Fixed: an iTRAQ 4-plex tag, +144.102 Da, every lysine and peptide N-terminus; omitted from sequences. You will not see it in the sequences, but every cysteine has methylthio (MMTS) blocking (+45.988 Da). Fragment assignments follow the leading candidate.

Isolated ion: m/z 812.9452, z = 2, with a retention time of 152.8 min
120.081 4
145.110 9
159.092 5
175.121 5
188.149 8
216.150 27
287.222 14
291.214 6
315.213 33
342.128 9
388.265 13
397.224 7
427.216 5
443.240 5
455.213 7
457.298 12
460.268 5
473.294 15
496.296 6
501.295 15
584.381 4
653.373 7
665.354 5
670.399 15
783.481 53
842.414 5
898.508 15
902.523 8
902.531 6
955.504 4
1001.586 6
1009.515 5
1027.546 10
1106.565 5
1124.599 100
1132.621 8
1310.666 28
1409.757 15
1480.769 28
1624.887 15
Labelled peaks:
175.121 → y1 +R
460.268 → y3 +WV
670.399 → y5 +PL
783.481 → y6 +L
898.508 → y7 +D
1027.546 → y8 +E
1124.599 → y9 +P
1310.666 → y10 +W
1409.757 → y11 +V
216.150 → b1 +A
315.213 → b2 +V
501.295 → b3 +W
842.414 → b6 +PED
955.504 → b7 +L
443.240 → y3-NH3
653.373 → y5-NH3
188.149 → a1
287.222 → a2
473.294 → a3
1624.887 → precursor
342.128 → int. PED
397.224 → int. PLW
455.213 → int. PEDL
159.092 → W immonium
145.110 → tag ion
Shortlist: {"AVWPEDLPLWVR": 0.99}
Chemical formula: C76[13C]3H117N18[15N]O18
Mass error: -8.4 ppm
Share of listed intensity explained: 78%
Bonds covered: 9 of 11
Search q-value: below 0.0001
Residues whose order the peaks leave open: P8-L9, W10-V11

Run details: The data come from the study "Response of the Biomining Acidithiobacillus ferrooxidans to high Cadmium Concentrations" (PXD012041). The analysed material came from Acidithiobacillus ferrooxidans ATCC 53993. Experimental condition: strain: ATCC 53993; material: cells; itraq mix: control (114), adapted to 100 mM CdSO4 (115), 60 min shock in 75 mM CdSO4 (116). Peptides were generated by digestion with trypsin. Data were collected on TripleTOF 5600.